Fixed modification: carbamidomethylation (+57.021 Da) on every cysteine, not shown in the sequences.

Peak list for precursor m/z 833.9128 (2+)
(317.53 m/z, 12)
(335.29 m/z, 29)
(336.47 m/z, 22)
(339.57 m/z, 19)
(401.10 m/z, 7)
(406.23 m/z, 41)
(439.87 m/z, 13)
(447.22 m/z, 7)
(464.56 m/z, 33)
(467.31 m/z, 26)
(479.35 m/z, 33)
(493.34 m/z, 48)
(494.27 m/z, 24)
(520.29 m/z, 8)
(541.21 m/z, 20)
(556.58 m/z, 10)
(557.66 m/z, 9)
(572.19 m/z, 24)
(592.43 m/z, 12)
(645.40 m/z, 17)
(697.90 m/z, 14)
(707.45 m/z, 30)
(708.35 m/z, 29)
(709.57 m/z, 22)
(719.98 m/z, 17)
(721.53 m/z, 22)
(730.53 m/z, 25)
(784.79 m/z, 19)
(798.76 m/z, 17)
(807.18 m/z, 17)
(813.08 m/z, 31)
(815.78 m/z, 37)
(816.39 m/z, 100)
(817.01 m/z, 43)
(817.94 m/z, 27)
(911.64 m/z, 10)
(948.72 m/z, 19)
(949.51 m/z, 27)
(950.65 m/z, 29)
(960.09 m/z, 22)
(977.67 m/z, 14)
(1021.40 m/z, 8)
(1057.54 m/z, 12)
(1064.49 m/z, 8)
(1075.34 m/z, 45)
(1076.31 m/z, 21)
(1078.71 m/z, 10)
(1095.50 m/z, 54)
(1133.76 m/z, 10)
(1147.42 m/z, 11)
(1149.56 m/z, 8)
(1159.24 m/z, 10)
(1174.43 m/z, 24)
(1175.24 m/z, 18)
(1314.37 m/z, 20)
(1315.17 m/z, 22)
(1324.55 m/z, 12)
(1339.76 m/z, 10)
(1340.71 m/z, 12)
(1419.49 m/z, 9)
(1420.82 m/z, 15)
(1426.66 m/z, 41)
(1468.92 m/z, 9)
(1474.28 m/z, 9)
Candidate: [Acetyl]-VVSEDFLQDVSASTK
ID confidence: 90%
Elemental formula: C72H115N17O28
Precursor mass error: +0.8 ppm
Explained intensity: 30%
Bonds covered: 9 of 14
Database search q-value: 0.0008
Order taken from the database: V1-V2, E4-D5, F6-Q8, T14-K15
Ions assigned:
(317.53 m/z, 12) = ?
(335.29 m/z, 29) = y3
(336.47 m/z, 22) = ?
(339.57 m/z, 19) = ?
(401.10 m/z, 7) = ?
(406.23 m/z, 41) = y4
(439.87 m/z, 13) = ?
(447.22 m/z, 7) = ?
(464.56 m/z, 33) = ?
(467.31 m/z, 26) = ?
(479.35 m/z, 33) = ?
(493.34 m/z, 48) = y5
(494.27 m/z, 24) = ?
(520.29 m/z, 8) = ?
(541.21 m/z, 20) = ?
(556.58 m/z, 10) = ?
(557.66 m/z, 9) = ?
(572.19 m/z, 24) = b5
(592.43 m/z, 12) = y6
(645.40 m/z, 17) = ?
(697.90 m/z, 14) = ?
(707.45 m/z, 30) = y7
(708.35 m/z, 29) = ?
(709.57 m/z, 22) = ?
(719.98 m/z, 17) = ?
(721.53 m/z, 22) = ?
(730.53 m/z, 25) = ?
(784.79 m/z, 19) = ?
(798.76 m/z, 17) = ?
(807.18 m/z, 17) = ?
(813.08 m/z, 31) = ?
(815.78 m/z, 37) = ?
(816.39 m/z, 100) = ?
(817.01 m/z, 43) = ?
(817.94 m/z, 27) = ?
(911.64 m/z, 10) = ?
(948.72 m/z, 19) = ?
(949.51 m/z, 27) = ?
(950.65 m/z, 29) = ?
(960.09 m/z, 22) = ?
(977.67 m/z, 14) = ?
(1021.40 m/z, 8) = ?
(1057.54 m/z, 12) = b9-H2O
(1064.49 m/z, 8) = ?
(1075.34 m/z, 45) = b9
(1076.31 m/z, 21) = b9 13C
(1078.71 m/z, 10) = ?
(1095.50 m/z, 54) = y10
(1133.76 m/z, 10) = ?
(1147.42 m/z, 11) = ?
(1149.56 m/z, 8) = ?
(1159.24 m/z, 10) = ?
(1174.43 m/z, 24) = b10
(1175.24 m/z, 18) = b10 13C
(1314.37 m/z, 20) = ?
(1315.17 m/z, 22) = ?
(1324.55 m/z, 12) = ?
(1339.76 m/z, 10) = y12
(1340.71 m/z, 12) = ?
(1419.49 m/z, 9) = b13
(1420.82 m/z, 15) = ?
(1426.66 m/z, 41) = y13
(1468.92 m/z, 9) = ?
(1474.28 m/z, 9) = ?

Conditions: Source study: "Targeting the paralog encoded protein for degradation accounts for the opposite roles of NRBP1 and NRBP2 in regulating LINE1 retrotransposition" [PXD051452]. Source species: Homo sapiens. The sample: strain: MCF-7; material: cells; extract: immunoprecipitate, in-gel trypsin digest. Digestion: trypsin. Fragment m/z values are accurate only to about 0.5.